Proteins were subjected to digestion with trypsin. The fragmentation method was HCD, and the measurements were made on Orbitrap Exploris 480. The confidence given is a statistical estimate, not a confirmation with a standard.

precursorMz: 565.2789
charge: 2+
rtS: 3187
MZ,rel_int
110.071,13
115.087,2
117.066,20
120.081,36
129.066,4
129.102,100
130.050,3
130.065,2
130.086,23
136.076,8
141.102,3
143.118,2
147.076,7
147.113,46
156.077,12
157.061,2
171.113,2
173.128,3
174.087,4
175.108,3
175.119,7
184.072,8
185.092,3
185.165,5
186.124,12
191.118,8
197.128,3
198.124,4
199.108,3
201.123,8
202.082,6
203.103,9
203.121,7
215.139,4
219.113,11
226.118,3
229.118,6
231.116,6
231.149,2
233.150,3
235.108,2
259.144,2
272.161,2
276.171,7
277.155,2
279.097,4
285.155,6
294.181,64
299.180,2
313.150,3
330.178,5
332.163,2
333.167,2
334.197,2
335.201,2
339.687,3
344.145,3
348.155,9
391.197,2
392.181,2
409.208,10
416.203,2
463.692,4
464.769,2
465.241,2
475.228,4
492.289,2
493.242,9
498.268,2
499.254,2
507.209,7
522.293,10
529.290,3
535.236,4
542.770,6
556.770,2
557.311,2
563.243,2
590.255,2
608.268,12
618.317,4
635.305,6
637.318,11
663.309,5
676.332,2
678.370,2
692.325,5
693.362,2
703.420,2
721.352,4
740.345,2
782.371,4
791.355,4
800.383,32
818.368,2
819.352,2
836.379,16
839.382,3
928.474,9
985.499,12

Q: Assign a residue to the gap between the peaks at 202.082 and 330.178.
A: Delta = 128.096; match: lysine (K) (residue mass 128.095).

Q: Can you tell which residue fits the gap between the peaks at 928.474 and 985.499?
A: Gap of 57.025 observed, consistent with residue mass 57.021 for glycine (G).

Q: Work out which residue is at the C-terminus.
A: The residue is lysine (K).

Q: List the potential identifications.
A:
#1 [Carbamidomethyl]-SGKYDLDFK, 90%

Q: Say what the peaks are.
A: a1 (117.066), imm. F (120.081), y1-H2O (129.102), y1-NH3 (130.086), imm. Y (136.076), y1 (147.113), a2 (174.087), b2-H2O (184.072), internal GK (186.124), internal DL-CO (201.123), b2 (202.082), internal DL (229.118), y2-H2O (276.171), y2-NH3 (277.155), internal YD (279.097), y2 (294.181), b3-NH3 (313.150), b3 (330.178), internal DLD (344.145), y3-H2O (391.197), y3-NH3 (392.181), y3 (409.208), b4-H2O (475.228), b4 (493.242), internal YDLD (507.209), y4 (522.293), prec-NH3 2+ (556.770), b5-H2O (590.255), b5 (608.268), y5 (637.318), b6 (721.352), y6-H2O (782.371), y6 (800.383), b7-H2O (818.368), b7-NH3 (819.352), b7 (836.379), y7 (928.474), y8 (985.499)

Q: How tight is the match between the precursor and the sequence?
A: Since the calculated m/z is 565.2798, the error works out to -1.7 ppm.